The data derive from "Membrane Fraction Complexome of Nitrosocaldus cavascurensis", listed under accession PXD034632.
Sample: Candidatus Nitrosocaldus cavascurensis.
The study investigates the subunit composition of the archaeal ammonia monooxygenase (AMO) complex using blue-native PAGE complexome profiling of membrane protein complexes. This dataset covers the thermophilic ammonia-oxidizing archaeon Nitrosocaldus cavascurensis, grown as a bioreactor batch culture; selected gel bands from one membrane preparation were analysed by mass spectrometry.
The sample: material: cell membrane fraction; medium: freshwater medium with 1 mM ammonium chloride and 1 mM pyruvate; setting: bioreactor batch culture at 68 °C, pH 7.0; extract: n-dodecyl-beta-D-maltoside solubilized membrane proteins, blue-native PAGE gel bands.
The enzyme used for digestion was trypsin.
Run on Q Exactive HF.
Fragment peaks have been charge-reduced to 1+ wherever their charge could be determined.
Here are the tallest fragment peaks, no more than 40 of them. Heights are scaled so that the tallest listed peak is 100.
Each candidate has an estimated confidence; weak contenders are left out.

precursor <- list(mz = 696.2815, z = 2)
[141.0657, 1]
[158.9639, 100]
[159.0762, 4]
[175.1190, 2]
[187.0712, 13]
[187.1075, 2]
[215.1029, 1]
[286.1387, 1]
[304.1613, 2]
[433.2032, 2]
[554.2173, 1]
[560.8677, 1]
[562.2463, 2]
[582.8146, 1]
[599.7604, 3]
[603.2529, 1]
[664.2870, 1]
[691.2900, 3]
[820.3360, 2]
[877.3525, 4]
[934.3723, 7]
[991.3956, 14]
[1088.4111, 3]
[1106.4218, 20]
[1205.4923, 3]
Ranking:
1) GEVDGGGEEEEER [very strong, 99%]
PTMs: none | Calculated monoisotopic mass: 1390.5484 Da | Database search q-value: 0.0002 | Taxon: Candidatus Nitrosocaldus | Measured neutral mass: 1390.548 Da | Residues whose order the peaks leave open: G1-E2
Peak annotations: a2 (159.0762), y1 (175.1190), b2 (187.0712), int VD-CO (187.1075), int VD (215.1029), b3 (286.1387), y2 (304.1613), y3 (433.2032), b7-H2O (554.2173), y4 (562.2463), y11^2 (603.2529), y5 (691.2900), y6 (820.3360), y7 (877.3525), y8 (934.3723), y9 (991.3956), y10 (1106.4218), y11 (1205.4923)